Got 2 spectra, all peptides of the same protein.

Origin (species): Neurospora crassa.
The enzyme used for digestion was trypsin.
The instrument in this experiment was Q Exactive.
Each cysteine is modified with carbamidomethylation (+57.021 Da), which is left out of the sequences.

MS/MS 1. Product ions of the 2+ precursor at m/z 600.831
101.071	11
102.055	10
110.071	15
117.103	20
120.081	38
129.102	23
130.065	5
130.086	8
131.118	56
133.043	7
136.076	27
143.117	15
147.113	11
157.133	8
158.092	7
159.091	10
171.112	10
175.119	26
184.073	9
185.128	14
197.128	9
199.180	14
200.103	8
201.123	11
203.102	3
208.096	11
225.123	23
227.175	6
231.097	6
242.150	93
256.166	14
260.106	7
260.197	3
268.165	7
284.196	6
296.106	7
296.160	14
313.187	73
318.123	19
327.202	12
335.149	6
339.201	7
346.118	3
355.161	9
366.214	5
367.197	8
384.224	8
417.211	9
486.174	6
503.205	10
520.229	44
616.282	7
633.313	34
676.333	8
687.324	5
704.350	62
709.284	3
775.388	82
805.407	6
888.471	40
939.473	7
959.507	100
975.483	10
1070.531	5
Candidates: {"LQALAAIGQCR": 0.99}
Identified fragments:
101.071,imm. Q
133.043,imm. C(cam)
143.117,IG-CO internal
157.133,AL-CO internal
158.092,y1-NH3
171.112,IG internal
175.119,y1
185.128,AL internal
200.103,QA internal
225.123,b2-NH3
242.150,b2
256.166,ALA internal
296.160,b3-NH3
313.187,b3
318.123,y2-NH3
327.202,ALAA internal
335.149,y2
346.118,GQC internal
384.224,QALA internal
503.205,y4-NH3
520.229,y4
616.282,y5-NH3
633.313,y5
687.324,y6-NH3
704.350,y6
775.388,y7
888.471,y8
959.507,y9
1070.531,y10-NH3

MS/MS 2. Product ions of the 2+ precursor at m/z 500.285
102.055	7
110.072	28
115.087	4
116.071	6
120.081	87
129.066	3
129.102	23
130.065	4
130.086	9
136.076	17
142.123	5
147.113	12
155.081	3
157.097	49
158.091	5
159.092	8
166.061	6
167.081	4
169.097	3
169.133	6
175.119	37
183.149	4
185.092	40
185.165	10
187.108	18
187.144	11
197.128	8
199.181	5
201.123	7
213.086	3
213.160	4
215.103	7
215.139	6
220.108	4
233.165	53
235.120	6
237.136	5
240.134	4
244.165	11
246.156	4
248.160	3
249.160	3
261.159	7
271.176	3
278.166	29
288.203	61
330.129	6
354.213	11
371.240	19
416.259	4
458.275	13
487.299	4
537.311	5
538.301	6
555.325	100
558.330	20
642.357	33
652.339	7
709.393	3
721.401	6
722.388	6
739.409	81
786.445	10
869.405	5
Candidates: {"FLPSPSPVR": 0.99}
Identified fragments:
120.081,imm. F
157.097,PS-CO internal
158.091,y1-NH3
167.081,PS-H2O internal
169.133,PV-CO internal
175.119,y1
185.092,PS internal
197.128,PV internal
233.165,a2
261.159,b2
278.166,y5^2
354.213,y3-NH3
371.240,y3
458.275,y4
537.311,y5-H2O
538.301,y5-NH3
555.325,y5
642.357,y6
721.401,y7-H2O
722.388,y7-NH3
739.409,y7

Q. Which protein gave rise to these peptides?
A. Glutamate 5-kinase (pro-4, Q7RYM2).

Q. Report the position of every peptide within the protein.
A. LQALAAIGQCR (86-96), FLPSPSPVR (325-333).

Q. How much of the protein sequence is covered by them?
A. Of the 468 residues in the protein, the peptides cover 20, or 4%.